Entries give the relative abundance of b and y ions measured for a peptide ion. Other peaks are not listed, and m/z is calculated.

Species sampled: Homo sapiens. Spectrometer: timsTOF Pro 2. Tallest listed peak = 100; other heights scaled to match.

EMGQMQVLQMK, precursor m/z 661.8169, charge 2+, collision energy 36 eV
278.153 57 <y2>
318.112 66 <b3>
406.212 38 <y3>
519.296 100 <y4>
577.211 5 <b5>
618.364 34 <y5>
746.423 48 <y6>
877.463 81 <y7>
917.422 15 <b8>
1005.522 27 <y8>
1045.480 24 <b9>
1062.543 30 <y9>

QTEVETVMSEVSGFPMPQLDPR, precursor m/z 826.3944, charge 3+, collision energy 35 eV
272.172 100 <y2>
387.199 76 <y3>
477.247 63 <y8^2>
579.292 47 <y10^2>
628.341 66 <y5>
688.315 80 <b6>
725.394 83 <y6>
787.383 66 <b7>
918.424 39 <b8>
953.487 74 <y8>
1100.556 42 <y9>
1157.577 32 <y10>
1244.609 27 <y11>
1377.620 20 <b13>

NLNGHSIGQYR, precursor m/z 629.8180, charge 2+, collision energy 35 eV
338.182 72 <y2>
523.262 95 <y4>
536.258 44 <b5>
623.290 62 <b6>
636.346 43 <y5>
723.378 100 <y6>
860.437 64 <y7>
917.459 91 <y8>
1031.502 59 <y9>

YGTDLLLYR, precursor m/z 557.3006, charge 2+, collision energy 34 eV
338.182 62 <y2>
437.167 47 <b4>
451.266 80 <y3>
550.251 59 <b5>
564.350 100 <y4>
677.434 79 <y5>
792.461 54 <y6>
893.509 54 <y7>
950.531 64 <y8>

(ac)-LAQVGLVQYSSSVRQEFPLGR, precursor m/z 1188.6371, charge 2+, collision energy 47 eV
442.277 29 <y4>
1101.594 14 <b10>
1101.616 37 <y9>
1188.626 100 <b11>
1188.648 46 <y10>

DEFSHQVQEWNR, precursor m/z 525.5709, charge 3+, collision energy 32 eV
289.162 83 <y2>
416.209 25 <y6^2>
475.241 53 <y3>
479.177 10 <b4>
548.768 55 <y8^2>
604.284 58 <y4>
732.342 100 <y5>
744.295 63 <b6>
831.411 28 <y6>
959.469 62 <y7>
1183.560 70 <y9>

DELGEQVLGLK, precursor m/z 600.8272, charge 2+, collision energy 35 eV
245.077 36 <b2>
317.218 30 <y3>
358.161 10 <b3>
430.302 8 <y4>
529.371 22 <y5>
544.225 15 <b5>
657.429 27 <y6>
672.284 8 <b6>
786.472 40 <y7>
843.493 100 <y8>
884.436 13 <b8>
956.578 22 <y9>

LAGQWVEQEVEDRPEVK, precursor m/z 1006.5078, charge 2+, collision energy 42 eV
472.277 100 <y4>
628.378 66 <y5>
655.356 71 <b6>
743.405 71 <y6>
971.516 45 <y8>
1041.500 11 <b9>
1140.568 74 <b10>
1384.638 59 <b12>

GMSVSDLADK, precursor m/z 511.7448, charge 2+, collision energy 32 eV
262.140 62 <y2>
276.101 12 <b3>
333.177 18 <y3>
446.261 44 <y4>
561.288 29 <y5>
648.320 100 <y6>
747.388 35 <y7>
761.350 15 <b8>
834.420 56 <y8>

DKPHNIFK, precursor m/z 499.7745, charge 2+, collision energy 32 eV
294.181 44 <y2>
341.182 46 <b3>
407.265 58 <y3>
478.241 48 <b4>
521.308 31 <y4>
592.284 30 <b5>
658.367 59 <y5>
705.368 66 <b6>
755.420 100 <y6>

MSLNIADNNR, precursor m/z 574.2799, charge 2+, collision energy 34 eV
289.162 74 <y2>
518.232 86 <y4>
589.269 100 <y5>
630.328 26 <b6>
702.353 70 <y6>
816.396 51 <y7>
929.480 71 <y8>
1016.512 50 <y9>

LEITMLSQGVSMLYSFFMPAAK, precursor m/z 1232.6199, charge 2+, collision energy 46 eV
386.240 66 <y4>
517.280 27 <y5>
588.306 100 <b5>
664.349 42 <y6>
701.390 62 <b6>
811.417 51 <y7>
898.449 56 <y8>
916.481 58 <b8>
973.502 51 <b9>
1061.512 32 <y9>
1072.571 55 <b10>
1174.597 72 <y10>
1392.669 48 <y12>

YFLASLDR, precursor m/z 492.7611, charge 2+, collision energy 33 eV
290.146 23 <y2>
311.139 40 <b2>
403.230 38 <y3>
424.223 20 <b3>
490.262 32 <y4>
561.299 43 <y5>
674.383 100 <y6>
821.452 45 <y7>